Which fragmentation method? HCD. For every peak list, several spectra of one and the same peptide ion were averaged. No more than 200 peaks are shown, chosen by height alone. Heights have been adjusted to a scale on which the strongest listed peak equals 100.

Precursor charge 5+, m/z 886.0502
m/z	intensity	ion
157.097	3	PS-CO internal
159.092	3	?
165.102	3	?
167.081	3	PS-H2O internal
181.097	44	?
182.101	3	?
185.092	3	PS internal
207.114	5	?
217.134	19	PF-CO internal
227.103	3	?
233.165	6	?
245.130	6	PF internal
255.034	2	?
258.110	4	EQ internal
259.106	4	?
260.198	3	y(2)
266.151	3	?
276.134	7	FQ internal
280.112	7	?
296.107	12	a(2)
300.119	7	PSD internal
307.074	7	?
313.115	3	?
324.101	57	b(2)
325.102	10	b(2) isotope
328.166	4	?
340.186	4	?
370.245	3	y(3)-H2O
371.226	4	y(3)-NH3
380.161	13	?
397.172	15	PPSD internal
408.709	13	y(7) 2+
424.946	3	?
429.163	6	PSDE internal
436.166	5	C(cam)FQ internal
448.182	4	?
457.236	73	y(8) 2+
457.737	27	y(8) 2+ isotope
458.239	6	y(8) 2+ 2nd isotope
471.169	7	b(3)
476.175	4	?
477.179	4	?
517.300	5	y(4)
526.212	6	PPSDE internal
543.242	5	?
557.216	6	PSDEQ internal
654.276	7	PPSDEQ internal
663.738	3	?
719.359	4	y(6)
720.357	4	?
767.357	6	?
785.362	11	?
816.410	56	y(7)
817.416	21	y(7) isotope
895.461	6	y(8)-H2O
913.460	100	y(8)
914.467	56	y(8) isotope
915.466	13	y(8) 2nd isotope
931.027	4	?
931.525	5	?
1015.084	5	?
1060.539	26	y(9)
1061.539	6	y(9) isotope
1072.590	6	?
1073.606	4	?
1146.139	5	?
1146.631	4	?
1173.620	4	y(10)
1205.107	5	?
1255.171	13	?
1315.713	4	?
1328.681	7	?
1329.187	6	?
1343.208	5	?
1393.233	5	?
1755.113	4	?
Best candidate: YC(cam)FQGSGYPFTFGGGTKVEIKRTVAAPSVFIFPPSDEQLK, 0.60; or other, 0.40